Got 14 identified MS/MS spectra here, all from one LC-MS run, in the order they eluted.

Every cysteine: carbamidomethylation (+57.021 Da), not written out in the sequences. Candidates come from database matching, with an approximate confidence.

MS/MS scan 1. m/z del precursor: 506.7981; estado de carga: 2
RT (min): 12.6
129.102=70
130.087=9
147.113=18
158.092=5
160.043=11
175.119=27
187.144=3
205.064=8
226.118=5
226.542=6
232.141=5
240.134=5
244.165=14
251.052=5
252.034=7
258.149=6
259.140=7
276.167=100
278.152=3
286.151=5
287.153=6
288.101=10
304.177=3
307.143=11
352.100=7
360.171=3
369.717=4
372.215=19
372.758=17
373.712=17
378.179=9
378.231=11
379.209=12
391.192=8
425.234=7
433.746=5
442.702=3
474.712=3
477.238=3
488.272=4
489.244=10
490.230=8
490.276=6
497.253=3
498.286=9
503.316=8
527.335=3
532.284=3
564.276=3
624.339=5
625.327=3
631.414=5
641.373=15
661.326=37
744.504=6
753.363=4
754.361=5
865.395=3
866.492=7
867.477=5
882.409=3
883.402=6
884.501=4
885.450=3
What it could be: {"LRKENPQK": 0.90}
PTMs: none; From protein: Urocanate hydratase (hutU, H9UEG2); Observed mass: 1011.582 Da
Assigned peaks:
- 129.102: y1-18
- 130.087: y1-17
- 147.113: y1
- 369.717: b6^2
- 425.234: b7-17^2
- 433.746: b7^2
- 498.286: p-17^2
- 527.335: b4
- 641.373: b5
- 866.492: b7

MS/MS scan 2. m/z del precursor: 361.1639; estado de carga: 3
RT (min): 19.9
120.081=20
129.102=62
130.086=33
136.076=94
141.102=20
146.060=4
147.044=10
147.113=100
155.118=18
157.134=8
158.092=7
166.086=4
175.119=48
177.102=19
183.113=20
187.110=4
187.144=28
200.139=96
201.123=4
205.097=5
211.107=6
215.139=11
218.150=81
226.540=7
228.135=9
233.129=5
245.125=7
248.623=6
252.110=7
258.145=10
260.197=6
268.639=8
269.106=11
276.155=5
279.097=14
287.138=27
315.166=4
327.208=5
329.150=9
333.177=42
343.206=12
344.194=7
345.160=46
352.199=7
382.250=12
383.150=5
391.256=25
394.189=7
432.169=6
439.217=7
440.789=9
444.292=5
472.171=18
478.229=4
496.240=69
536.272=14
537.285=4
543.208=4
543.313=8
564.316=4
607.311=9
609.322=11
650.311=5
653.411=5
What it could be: {"YMHNPYEK": 0.99}
PTMs: none; From protein: Peptidase family protein (Ferpe_1345, H9UD29); Observed mass: 1080.470 Da
Assigned peaks:
- 129.102: y1-18
- 130.086: y1-17
- 136.076: imm Y
- 147.113: y1
- 211.107: y3-18^2
- 258.145: y2-18
- 268.639: y4^2
- 276.155: y2
- 383.150: int MHN
- 394.189: y6^2
- 432.169: b3
- 439.217: y3
- 536.272: y4
- 650.311: y5

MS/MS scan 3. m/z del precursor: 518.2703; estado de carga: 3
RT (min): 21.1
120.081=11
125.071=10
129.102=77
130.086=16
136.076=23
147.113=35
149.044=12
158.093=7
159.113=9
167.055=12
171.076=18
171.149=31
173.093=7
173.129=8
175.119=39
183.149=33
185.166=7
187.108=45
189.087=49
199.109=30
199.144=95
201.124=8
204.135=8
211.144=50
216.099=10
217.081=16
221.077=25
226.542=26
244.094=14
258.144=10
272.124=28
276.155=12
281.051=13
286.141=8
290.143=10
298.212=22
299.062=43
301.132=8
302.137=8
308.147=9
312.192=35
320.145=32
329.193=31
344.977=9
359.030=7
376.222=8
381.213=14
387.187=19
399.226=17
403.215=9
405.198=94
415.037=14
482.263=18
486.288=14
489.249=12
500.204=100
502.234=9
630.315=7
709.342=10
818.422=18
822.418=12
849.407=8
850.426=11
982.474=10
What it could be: {"KLESLSENDRAYK": 0.90}
PTMs: none; From protein: DNA 3'-5' helicase (Ferpe_1733, H9UE43); Observed mass: 1551.789 Da
Assigned peaks:
- 129.102: y1-18
- 130.086: y1-17
- 136.076: imm Y
- 147.113: y1
- 381.213: y3
- 982.474: y8

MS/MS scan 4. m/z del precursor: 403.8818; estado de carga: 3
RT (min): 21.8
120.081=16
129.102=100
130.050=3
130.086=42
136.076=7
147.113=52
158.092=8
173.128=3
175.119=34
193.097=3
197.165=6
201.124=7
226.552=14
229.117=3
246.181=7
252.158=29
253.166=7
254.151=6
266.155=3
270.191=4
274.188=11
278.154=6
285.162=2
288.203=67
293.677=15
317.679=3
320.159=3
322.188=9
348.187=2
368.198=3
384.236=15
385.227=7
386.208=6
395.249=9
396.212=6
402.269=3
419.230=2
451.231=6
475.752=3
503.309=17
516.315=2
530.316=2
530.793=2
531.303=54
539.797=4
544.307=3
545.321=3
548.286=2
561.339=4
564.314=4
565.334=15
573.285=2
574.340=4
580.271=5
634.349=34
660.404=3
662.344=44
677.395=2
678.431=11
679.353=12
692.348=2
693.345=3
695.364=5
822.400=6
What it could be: {"MKKELEEFR": 0.90}
PTMs: none; From protein: Thioredoxin reductase (Ferpe_0870, H9UBU1); Observed mass: 1208.624 Da
Assigned peaks:
- 120.081: imm F
- 158.092: y1-17
- 175.119: y1
- 322.188: y2
- 451.231: y3
- 475.752: y7^2
- 530.793: y8-18^2
- 539.797: y8^2
- 580.271: y4
- 822.400: y6
Another precursor seems to contribute: KLYGVVK (2+), giving y1 147.113, y2 246.181, y4 402.269, b5 561.339, y5 565.334, b6 660.404

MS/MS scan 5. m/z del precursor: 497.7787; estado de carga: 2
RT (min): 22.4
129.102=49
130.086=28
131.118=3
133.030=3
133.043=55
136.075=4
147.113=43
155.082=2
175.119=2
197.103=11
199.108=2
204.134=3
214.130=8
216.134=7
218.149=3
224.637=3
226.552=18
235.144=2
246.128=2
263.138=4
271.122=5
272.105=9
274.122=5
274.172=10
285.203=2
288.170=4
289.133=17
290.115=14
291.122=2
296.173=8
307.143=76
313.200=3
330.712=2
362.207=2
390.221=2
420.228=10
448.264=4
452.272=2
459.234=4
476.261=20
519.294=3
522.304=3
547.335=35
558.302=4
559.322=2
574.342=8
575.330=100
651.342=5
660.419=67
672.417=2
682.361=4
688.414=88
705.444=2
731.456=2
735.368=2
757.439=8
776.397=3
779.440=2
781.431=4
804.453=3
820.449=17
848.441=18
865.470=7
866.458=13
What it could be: {"GRVYVICK": 0.99}
PTMs: only the fixed ones; From protein: Large ribosomal subunit protein bL36 (rpmJ, H9UD73); Observed mass: 993.543 Da
Assigned peaks:
- 129.102: y1-18
- 130.086: y1-17
- 133.043: imm C(cam)
- 136.075: imm Y
- 147.113: y1
- 197.103: b2-17
- 214.130: b2
- 235.144: int VY-28
- 246.128: int IC-28
- 263.138: int VY
- 274.122: int IC
- 285.203: a3
- 288.170: b5^2
- 289.133: y2-18
- 290.115: y2-17
- 296.173: b3-17
- 307.143: y2
- 313.200: b3
- 362.207: int VYV
- 420.228: y3
- 448.264: a4
- 459.234: b4-17
- 476.261: b4
- 519.294: y4
- 547.335: a5
- 558.302: b5-17
- 575.330: b5
- 660.419: a6
- 682.361: y5
- 688.414: b6
- 781.431: y6
- 820.449: a7
- 848.441: b7

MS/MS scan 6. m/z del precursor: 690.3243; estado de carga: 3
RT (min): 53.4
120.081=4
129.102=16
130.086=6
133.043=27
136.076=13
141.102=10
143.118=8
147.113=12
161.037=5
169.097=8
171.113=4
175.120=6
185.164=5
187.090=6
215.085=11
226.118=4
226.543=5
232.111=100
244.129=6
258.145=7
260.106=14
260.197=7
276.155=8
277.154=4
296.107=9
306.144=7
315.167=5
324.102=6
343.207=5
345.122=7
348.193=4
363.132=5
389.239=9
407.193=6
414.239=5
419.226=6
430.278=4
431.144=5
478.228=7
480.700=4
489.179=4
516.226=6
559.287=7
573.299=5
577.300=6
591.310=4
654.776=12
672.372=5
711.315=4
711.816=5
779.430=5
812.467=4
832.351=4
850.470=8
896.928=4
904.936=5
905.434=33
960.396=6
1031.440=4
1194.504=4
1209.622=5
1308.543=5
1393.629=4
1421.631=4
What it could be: {"CVPCREGTMQAYNILEK": 0.90}
PTMs: only the fixed ones; From protein: NADH:ubiquinone oxidoreductase, NADH-binding (51 kD) subunit (Ferpe_0861, H9UBT2); Observed mass: 2067.951 Da
Assigned peaks:
- 129.102: y1-18
- 130.086: y1-17
- 133.043: a1
- 136.076: imm Y
- 147.113: y1
- 232.111: a2
- 258.145: y2-18
- 260.106: b2
- 276.155: y2
- 389.239: y3
- 480.700: b8^2
- 779.430: y6
- 832.351: b14-17^2
- 850.470: y7
- 896.928: y15-17^2
- 905.434: y15^2
- 960.396: b8

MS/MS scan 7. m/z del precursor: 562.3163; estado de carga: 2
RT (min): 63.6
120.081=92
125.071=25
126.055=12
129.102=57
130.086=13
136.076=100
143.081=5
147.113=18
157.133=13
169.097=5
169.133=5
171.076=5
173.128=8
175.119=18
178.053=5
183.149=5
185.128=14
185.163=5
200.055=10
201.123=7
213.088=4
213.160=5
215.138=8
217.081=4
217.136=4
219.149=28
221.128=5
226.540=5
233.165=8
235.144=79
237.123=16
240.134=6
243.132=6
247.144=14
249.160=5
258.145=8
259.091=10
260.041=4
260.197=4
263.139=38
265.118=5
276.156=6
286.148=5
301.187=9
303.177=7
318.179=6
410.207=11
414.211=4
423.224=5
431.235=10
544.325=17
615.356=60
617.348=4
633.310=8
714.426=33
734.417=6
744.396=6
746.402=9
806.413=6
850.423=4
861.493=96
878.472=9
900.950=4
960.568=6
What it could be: {"YVFVALQGAR": 0.99}
PTMs: none; From protein: Phenylalanine--tRNA ligase beta subunit (pheT, H9UCZ5); Observed mass: 1122.618 Da
Assigned peaks:
- 120.081: imm F
- 136.076: imm Y
- 157.133: int AL-28
- 175.119: y1
- 185.128: int AL
- 219.149: int VF-28
- 235.144: a2
- 247.144: int VF
- 263.139: b2
- 286.148: y3-17
- 303.177: y3
- 318.179: int FVA
- 410.207: b3
- 414.211: y4-17
- 431.235: y4
- 544.325: y5
- 615.356: y6
- 714.426: y7
- 861.493: y8
- 878.472: b8
- 960.568: y9

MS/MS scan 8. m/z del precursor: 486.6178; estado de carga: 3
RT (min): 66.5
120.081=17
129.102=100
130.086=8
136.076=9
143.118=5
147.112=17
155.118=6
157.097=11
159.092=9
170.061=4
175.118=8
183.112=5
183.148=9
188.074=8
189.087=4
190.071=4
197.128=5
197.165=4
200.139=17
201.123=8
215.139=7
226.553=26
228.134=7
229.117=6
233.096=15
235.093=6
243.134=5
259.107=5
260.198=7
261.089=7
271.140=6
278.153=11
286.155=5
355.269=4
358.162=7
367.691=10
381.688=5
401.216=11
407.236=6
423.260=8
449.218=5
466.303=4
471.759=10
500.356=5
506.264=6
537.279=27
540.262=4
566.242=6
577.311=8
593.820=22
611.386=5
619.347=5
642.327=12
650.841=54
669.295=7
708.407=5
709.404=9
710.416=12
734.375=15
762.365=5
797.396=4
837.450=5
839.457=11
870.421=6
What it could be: {"KLLQQLDLEVMK": 0.90}
PTMs: none; From protein: DNA-directed RNA polymerase subunit beta' (rpoC, H9UF08); Observed mass: 1456.832 Da
Assigned peaks:
- 129.102: y1-18
- 130.086: y1-17
- 147.112: y1
- 278.153: y2
- 355.269: b3
- 367.691: y6^2
- 466.303: b4-17
- 506.264: y4
- 611.386: b5
- 619.347: y5
- 734.375: y6

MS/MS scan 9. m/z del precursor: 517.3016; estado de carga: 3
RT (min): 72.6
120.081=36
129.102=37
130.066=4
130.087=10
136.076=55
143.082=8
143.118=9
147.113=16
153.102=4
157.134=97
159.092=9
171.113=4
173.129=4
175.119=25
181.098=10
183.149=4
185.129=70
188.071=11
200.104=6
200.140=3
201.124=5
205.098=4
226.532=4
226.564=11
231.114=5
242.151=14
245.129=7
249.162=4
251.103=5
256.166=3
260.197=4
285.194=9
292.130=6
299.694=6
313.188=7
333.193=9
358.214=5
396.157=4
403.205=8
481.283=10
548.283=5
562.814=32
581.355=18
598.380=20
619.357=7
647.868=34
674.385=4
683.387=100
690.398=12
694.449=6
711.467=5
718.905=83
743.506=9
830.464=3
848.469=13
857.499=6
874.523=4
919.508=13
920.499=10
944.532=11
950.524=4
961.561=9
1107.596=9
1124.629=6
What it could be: {"IAAGIYSYLPLGRR": 0.99}
PTMs: none; From protein: Proline--tRNA ligase (proS, H9UAR4); Observed mass: 1548.883 Da
Assigned peaks:
- 136.076: imm Y
- 143.082: int AA
- 143.118: int GI-28
- 157.134: a2
- 171.113: int GI
- 175.119: y1
- 185.129: b2
- 200.104: int AAG
- 242.151: int AGI
- 251.103: int YS
- 256.166: b3
- 285.194: a4
- 299.694: y5^2
- 313.188: b4
- 481.283: y8^2
- 562.814: y9^2
- 581.355: y5-17
- 598.380: y5
- 619.357: y10^2
- 647.868: y11^2
- 674.385: y12-18^2
- 683.387: y12^2
- 711.467: y6
- 718.905: y13^2
- 857.499: y7-17
- 874.523: y7
- 944.532: y8-17
- 961.561: y8
- 1107.596: y9-17
- 1124.629: y9

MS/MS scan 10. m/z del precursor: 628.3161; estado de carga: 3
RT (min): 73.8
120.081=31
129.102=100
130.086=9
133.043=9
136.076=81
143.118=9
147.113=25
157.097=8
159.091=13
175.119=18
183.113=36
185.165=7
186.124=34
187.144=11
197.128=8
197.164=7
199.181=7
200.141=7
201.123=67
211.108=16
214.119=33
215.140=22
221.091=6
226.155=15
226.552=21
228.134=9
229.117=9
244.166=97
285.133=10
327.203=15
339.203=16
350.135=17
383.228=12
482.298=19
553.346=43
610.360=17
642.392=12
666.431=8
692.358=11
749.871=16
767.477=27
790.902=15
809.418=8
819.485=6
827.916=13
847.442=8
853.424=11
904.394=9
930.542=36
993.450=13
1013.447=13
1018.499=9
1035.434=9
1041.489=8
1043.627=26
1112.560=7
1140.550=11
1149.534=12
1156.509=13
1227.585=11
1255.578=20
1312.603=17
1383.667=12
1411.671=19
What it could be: {"EVGVDGFRVDTAMYVPK": 0.90}
PTMs: none; From protein: Alpha-amylase (Ferpe_1956, H9UER2); Observed mass: 1881.926 Da
Assigned peaks:
- 120.081: imm F
- 129.102: y1-18
- 130.086: y1-17
- 136.076: imm Y
- 147.113: y1
- 201.123: a2
- 211.108: b2-18
- 226.155: y2-18
- 229.117: b2
- 244.166: y2
- 692.358: y12^2
- 749.871: y13^2
- 809.418: y7
- 827.916: y15^2

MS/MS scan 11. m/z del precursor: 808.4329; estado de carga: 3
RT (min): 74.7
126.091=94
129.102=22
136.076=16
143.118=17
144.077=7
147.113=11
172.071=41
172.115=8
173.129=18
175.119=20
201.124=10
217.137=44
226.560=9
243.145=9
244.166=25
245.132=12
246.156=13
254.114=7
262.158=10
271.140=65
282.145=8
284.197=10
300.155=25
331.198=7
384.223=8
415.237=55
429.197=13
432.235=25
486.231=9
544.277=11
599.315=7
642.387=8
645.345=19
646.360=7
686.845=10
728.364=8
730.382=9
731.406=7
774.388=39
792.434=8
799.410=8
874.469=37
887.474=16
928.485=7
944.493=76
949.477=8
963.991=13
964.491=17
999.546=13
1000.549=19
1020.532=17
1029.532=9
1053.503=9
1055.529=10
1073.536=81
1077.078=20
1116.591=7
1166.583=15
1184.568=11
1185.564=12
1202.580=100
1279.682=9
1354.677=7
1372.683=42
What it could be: {"NGVILANAGHFNVEIPMEKLEK": 0.90}
PTMs: none; From protein: Adenosylhomocysteinase (Ferpe_0375, H9UAH2); Observed mass: 2422.277 Da
Assigned peaks:
- 129.102: y1-18
- 144.077: a2
- 147.113: y1
- 172.071: b2
- 243.145: a3
- 254.114: b3-17
- 271.140: b3
- 384.223: b4
- 645.345: b13-18^2
- 728.364: int PMEKLE
- 730.382: y12-17^2
- 792.434: b9-18
- 874.469: y7
- 963.991: y17^2
- 964.491: y17^2 M+1
- 1020.532: y18^2
- 1077.078: y19^2
- 1116.591: y9

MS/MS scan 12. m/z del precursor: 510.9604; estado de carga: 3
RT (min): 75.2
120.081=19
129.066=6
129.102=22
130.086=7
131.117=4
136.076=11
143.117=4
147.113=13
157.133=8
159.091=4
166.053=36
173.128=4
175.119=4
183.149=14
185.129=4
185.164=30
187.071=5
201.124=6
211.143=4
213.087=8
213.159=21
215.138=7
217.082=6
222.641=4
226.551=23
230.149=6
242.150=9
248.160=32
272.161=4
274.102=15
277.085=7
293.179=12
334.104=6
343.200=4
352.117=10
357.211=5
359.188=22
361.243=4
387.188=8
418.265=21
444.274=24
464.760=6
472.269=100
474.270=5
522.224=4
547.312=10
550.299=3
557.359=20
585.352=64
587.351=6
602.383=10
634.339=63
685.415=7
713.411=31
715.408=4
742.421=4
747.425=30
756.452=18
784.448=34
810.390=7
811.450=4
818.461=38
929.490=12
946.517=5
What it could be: {"RMAILQALSEGITK": 0.99}
PTMs: none; From protein: Nucleoside-diphosphate sugar epimerase (Ferpe_1332, H9UD16); Observed mass: 1529.859 Da
Assigned peaks:
- 129.102: y1-18
- 130.086: y1-17
- 147.113: y1
- 157.133: int AI-28
- 185.129: int AI
- 187.071: int EG
- 201.124: y4-17^2
- 215.138: int IT
- 217.082: int SE
- 230.149: y2-18
- 242.150: int LQ
- 248.160: y2
- 272.161: int ALS
- 274.102: int SEG
- 293.179: b5^2
- 357.211: b6^2
- 359.188: b3
- 361.243: y3
- 387.188: int LSEG
- 418.265: y4
- 444.274: a4
- 464.760: y9-18^2
- 472.269: b4
- 547.312: y5
- 557.359: a5
- 585.352: b5
- 634.339: y6
- 685.415: a6
- 713.411: b6
- 747.425: y7
- 756.452: a7
- 784.448: b7
- 818.461: y8
- 929.490: y9-17
- 946.517: y9

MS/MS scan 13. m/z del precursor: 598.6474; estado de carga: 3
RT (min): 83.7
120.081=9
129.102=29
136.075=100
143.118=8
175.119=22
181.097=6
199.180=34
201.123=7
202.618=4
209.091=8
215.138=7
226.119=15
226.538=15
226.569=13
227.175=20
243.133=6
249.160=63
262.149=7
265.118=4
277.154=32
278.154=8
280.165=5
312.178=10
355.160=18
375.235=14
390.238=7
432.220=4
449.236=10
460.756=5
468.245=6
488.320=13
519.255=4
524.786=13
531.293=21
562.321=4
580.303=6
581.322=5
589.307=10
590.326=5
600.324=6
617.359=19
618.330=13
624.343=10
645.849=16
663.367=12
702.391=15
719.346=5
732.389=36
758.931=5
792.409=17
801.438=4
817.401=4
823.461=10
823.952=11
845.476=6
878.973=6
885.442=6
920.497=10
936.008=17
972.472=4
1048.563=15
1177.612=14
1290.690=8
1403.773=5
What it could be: {"EYKTIAENLDEILSR": 0.99}
PTMs: none; From protein: Rad50/SbcC-type AAA domain-containing protein (Ferpe_1043, H9UCA7); Observed mass: 1792.920 Da
Assigned peaks:
- 136.075: imm Y
- 175.119: y1
- 262.149: y2
- 265.118: a2
- 375.235: y3
- 488.320: y4
- 580.303: y10^2
- 617.359: y5
- 732.389: y6
- 817.401: b7-18
- 823.952: y14-18^2
- 845.476: y7

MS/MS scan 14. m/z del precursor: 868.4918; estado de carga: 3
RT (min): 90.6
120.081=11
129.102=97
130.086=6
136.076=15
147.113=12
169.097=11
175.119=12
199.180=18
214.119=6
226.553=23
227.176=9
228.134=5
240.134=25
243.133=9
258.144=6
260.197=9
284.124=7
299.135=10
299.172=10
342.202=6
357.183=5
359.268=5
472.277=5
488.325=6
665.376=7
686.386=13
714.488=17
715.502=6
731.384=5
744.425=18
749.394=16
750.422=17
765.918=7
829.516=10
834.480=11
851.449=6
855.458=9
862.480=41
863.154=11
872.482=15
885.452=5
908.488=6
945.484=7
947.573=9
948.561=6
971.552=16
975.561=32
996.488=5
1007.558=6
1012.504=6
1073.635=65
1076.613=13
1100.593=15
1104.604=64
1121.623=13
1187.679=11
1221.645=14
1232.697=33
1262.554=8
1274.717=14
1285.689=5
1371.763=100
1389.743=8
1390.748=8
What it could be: {"RVFATSSILEKPSNPFDLILTVR": 0.99}
PTMs: none; From protein: CRISPR-associated protein, Cmr2 family (Ferpe_1536, H9UDL1); Observed mass: 2602.454 Da
Assigned peaks:
- 120.081: b2-17^2
- 175.119: y1
- 240.134: int EK-18
- 243.133: int LE
- 258.144: int EK
- 299.135: int PSN
- 488.325: y4
- 665.376: b12^2
- 686.386: y12^2
- 714.488: y6
- 731.384: b7-18
- 749.394: b7
- 765.918: b14^2
- 829.516: y7
- 834.480: a8
- 862.480: b8
- 945.484: b17^2
- 947.573: a9
- 971.552: y17^2
- 975.561: b9
- 1073.635: y9
- 1076.613: a10
- 1104.604: b10
- 1187.679: y10
- 1232.697: b11
- 1274.717: y11
- 1371.763: y12
Another precursor seems to contribute: LIDFYKQVVDPAIEVQGDNVVIK (3+), giving y1 147.113, b2 227.176, y2 260.197, b3 342.202, y3 359.268, y7 744.425, y8 872.482, b7 908.488, b8 1007.558, y10 1100.593, b10 1221.645, b12 1389.743

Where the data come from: Sample origin: Fervidobacterium pennivorans DSM 9078. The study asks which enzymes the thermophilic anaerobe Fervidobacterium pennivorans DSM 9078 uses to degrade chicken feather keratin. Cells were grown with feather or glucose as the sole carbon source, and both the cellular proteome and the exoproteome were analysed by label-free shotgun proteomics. Experimental condition: strain: DSM 9078; genome: CP003260. Protease for the digest: trypsin. The mass spectrometer was Orbitrap Exploris 480.